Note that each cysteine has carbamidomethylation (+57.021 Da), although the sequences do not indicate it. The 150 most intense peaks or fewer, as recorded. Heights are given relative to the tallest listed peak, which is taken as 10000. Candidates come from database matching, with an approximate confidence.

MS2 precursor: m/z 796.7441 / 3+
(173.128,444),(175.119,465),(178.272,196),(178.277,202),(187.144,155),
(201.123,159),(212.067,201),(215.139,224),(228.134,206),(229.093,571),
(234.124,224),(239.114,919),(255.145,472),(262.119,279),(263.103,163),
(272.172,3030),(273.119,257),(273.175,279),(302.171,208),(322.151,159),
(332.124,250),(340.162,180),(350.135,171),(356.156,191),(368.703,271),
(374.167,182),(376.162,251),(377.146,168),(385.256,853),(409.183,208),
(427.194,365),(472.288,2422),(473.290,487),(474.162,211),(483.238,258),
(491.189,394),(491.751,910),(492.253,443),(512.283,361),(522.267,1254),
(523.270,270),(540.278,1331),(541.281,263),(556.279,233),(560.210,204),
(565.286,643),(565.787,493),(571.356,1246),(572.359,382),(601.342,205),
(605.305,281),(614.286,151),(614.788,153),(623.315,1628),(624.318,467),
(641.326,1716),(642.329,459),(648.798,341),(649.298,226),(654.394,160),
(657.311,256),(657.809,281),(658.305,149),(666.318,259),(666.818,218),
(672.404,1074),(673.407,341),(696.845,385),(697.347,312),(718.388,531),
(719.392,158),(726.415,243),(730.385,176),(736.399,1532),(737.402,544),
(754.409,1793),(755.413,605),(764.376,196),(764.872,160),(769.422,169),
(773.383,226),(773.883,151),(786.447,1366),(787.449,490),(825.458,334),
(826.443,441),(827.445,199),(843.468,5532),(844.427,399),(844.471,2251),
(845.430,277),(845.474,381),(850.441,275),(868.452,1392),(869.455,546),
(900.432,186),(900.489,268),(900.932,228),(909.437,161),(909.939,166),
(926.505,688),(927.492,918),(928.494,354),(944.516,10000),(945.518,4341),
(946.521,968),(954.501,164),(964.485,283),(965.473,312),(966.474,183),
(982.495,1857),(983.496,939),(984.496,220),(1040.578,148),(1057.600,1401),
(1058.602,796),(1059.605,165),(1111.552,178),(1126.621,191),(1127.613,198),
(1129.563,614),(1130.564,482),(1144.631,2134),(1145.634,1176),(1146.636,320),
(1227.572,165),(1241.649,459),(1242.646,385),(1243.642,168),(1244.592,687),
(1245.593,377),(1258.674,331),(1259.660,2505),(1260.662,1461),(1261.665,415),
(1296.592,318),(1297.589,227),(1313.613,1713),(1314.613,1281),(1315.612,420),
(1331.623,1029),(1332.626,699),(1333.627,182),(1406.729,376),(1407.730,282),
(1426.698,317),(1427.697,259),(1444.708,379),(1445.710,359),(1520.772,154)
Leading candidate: HTTSITINNFN[Deamidated]SITGNTVSLPR, 99%
Modifications: deamidation on N11
Calculated mass: 2387.2081 Da
Intensity explained: 94%
Cleavages seen: 20 of 21
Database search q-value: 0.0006
From protein: Minichromosome maintenance protein 5 (MCM5, P29496)
Observed mass: 2387.210 Da
Order not fixed by the main ion series: H1-T2
Assigned peaks: 173.128 = SI-CO internal; 175.119 = y1; 187.144 = IT-CO internal; 201.123 = SI internal; 215.139 = IT internal; 228.134 = y4-NH3^2; 229.093 = NN internal; 234.124 = NF-CO internal; 239.114 = b2; 255.145 = y2-NH3; 262.119 = NF internal; 263.103 = FN[Deamidated] internal; 272.172 = y2; 273.119 = TGN internal; 273.175 = y2+i; 302.171 = TSI internal; 322.151 = b3-H2O; 332.124 = FN[Deamidated]S-H2O internal; 340.162 = b3; 350.135 = FN[Deamidated]S internal; 368.703 = b7-H2O^2; 374.167 = TGNT internal; 376.162 = NNF internal; 377.146 = NFN[Deamidated] internal; 385.256 = y3; 409.183 = b4-H2O; 427.194 = b4; 472.288 = y4; 473.290 = y4+i; 483.238 = b9-NH3^2; 491.189 = NNFN[Deamidated] internal; 491.751 = b9^2; 492.253 = b9^2+i; 512.283 = a5; 522.267 = b5-H2O; 523.270 = b5-H2O+i; 540.278 = b5; 541.281 = b5+i; 556.279 = b10-H2O^2; 565.286 = b10^2; 565.787 = b10^2+i; 571.356 = y5; 572.359 = y5+i; 614.286 = b11-NH3^2; 614.788 = b11-NH3^2+i; 623.315 = b6-H2O; 624.318 = b6-H2O+i; 641.326 = b6; 642.329 = b6+i; 654.394 = y6-H2O; 657.311 = b12-H2O^2; 657.809 = b12-NH3^2; 658.305 = b12-NH3^2+i; 666.318 = b12^2; 666.818 = b12^2+i; 672.404 = y6; 673.407 = y6+i; 726.415 = a7; 736.399 = b7-H2O; 737.402 = b7-H2O+i; 754.409 = b7; 755.413 = b7+i; 764.376 = b14-H2O^2; 764.872 = b14-H2O^2+i; 769.422 = y7-NH3; 773.383 = b14^2; 773.883 = b14^2+i; 786.447 = y7; 787.449 = y7+i; 825.458 = y8-H2O; 826.443 = y8-NH3; 827.445 = y8-NH3+i; 843.468 = y8; 844.471 = y8+i; 845.474 = y8+2i; 850.441 = b8-H2O; 868.452 = b8; 869.455 = b8+i; 900.432 = b17-H2O^2; 900.932 = b17-NH3^2; 909.437 = b17^2; 909.939 = b17^2+i; 926.505 = y9-H2O; 927.492 = y9-NH3; 928.494 = y9-NH3+i; 944.516 = y9; 945.518 = y9+i; 946.521 = y9+2i; 954.501 = a9; 964.485 = b9-H2O; 965.473 = b9-NH3; 966.474 = b9-NH3+i; 982.495 = b9; 983.496 = b9+i; 984.496 = b9+2i; 1040.578 = y10-NH3; 1057.600 = y10; 1058.602 = y10+i; 1059.605 = y10+2i; 1111.552 = b10-H2O; 1126.621 = y11-H2O; 1127.613 = y11-NH3; 1129.563 = b10; 1130.564 = b10+i; 1144.631 = y11; 1145.634 = y11+i; 1146.636 = y11+2i; 1227.572 = b11-NH3; 1241.649 = y12-H2O; 1242.646 = y12-H2O+i; 1243.642 = y12-H2O+2i; 1244.592 = b11; 1245.593 = b11+i; 1259.660 = y12; 1260.662 = y12+i; 1261.665 = y12+2i; 1313.613 = b12-H2O; 1314.613 = b12-H2O+i; 1315.612 = b12-H2O+2i; 1331.623 = b12; 1332.626 = b12+i; 1333.627 = b12+2i; 1406.729 = y13; 1407.730 = y13+i; 1426.698 = b13-H2O; 1427.697 = b13-H2O+i; 1444.708 = b13; 1445.710 = b13+i; 1520.772 = y14

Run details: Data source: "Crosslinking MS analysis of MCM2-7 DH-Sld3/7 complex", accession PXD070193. The material is from Saccharomyces cerevisiae. Sample conditions: run type: fraction series; material: purified MCM2-7 double hexamer-Sld3/Sld7 protein complex; treatment: BS3 crosslinking; dose: 5 mM BS3; extract: tryptic peptides, size exclusion enriched crosslinked peptides; fraction: SEC fraction 9. The enzyme used for digestion was trypsin. The spectra were recorded on Orbitrap Fusion Lumos.